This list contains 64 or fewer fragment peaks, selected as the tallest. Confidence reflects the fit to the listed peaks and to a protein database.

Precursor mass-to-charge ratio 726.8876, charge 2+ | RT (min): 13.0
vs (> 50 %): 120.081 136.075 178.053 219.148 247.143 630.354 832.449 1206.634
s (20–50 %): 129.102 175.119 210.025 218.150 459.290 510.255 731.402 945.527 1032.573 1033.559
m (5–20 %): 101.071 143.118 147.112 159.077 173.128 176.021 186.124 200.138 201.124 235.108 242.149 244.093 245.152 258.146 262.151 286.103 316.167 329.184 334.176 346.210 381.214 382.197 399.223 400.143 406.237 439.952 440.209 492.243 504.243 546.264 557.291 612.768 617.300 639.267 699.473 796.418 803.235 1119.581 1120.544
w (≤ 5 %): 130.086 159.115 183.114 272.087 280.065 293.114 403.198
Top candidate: VFSSSLTTPTGISR - very strong
Molecular formula: C63H105N17O22
Theoretical neutral mass: 1451.7620 Da
Precursor mass error: -0.9 ppm
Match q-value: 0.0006
Protein match: Myosin-G heavy chain (myoG, Q86AC8)
Protein positions: 1699-1712
Residues whose order the peaks leave open: V1-F2, P9-I12
Interpreted peaks: 120.081 -> immonium F, 159.077 -> int TG, 173.128 -> int SL-28, 175.119 -> y1, 183.114 -> int SL-18, 201.124 -> int SL, 219.148 -> a2, 235.108 -> int FS, 247.143 -> b2, 258.146 -> int GIS, 262.151 -> y2, 316.167 -> b3-18, 334.176 -> b3, 403.198 -> b4-18, 630.354 -> y6, 731.402 -> y7, 832.449 -> y8, 945.527 -> y9, 1032.573 -> y10, 1119.581 -> y11, 1206.634 -> y12

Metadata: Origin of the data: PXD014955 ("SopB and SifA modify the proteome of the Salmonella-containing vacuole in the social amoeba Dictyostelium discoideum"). Organisms in this study: Dictyostelium discoideum and Salmonella enterica subsp. enterica serovar Typhimurium str. 14028S. The study asks how the Salmonella Typhimurium effectors SopB and SifA remodel the Salmonella-containing vacuole in the amoeba Dictyostelium discoideum. Fractions enriched in the vacuoles were isolated from amoebae infected with wild-type, sopB or sifA bacteria and analysed by gel-fractionated shotgun proteomics. Sample details: fraction: gel slice 1. Digestion enzyme: trypsin. Instrument and fragmentation method: Q Exactive, HCD.